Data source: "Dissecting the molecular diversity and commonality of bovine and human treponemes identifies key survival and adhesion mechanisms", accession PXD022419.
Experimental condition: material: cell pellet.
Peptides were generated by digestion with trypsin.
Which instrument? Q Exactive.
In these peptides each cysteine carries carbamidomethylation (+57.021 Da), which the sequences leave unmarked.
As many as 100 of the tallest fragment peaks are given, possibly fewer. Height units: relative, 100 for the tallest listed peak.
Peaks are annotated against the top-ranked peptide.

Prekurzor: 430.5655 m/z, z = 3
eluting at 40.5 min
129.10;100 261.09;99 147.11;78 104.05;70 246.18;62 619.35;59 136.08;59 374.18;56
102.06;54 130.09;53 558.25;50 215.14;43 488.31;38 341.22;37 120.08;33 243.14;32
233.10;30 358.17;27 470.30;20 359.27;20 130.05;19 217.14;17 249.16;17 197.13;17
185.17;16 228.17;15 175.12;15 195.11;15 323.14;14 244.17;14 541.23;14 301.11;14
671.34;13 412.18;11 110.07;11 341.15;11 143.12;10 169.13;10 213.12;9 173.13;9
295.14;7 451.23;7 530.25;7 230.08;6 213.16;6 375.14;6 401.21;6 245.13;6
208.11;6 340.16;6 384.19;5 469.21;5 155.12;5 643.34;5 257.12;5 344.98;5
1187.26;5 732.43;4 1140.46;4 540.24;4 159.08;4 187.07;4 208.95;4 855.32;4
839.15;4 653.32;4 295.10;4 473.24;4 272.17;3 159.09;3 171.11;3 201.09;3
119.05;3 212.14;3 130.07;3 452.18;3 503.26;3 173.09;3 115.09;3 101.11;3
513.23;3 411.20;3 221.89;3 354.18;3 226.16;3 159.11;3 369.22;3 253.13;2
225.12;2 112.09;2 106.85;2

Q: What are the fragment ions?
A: 147.11 y1, 246.18 y2, 359.27 y3, 488.31 y4, 619.35 y5, 732.43 y6, 358.17 b3, 558.25 b5, 671.34 b6, 129.10 y1-H2O, 130.09 y1-NH3, 228.17 y2-H2O, 470.30 y4-H2O, 340.16 b3-H2O, 341.15 b3-NH3, 411.20 b4-H2O, 412.18 b4-NH3, 540.24 b5-H2O, 541.23 b5-NH3, 653.32 b6-H2O, 101.11 a1, 643.34 a6, 301.11 int(NDA), 374.18 int(EIM), 102.06 imm E, 104.05 imm M

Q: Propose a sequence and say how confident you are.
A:
#1 KNDAEIMEIVK (99%)

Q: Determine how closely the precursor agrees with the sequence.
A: The m/z calculates to 430.5638, so the error is +3.9 ppm.

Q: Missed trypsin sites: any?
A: Missed cleavages: 1; C-terminal to K1.

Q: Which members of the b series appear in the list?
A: b3, b5 and b6.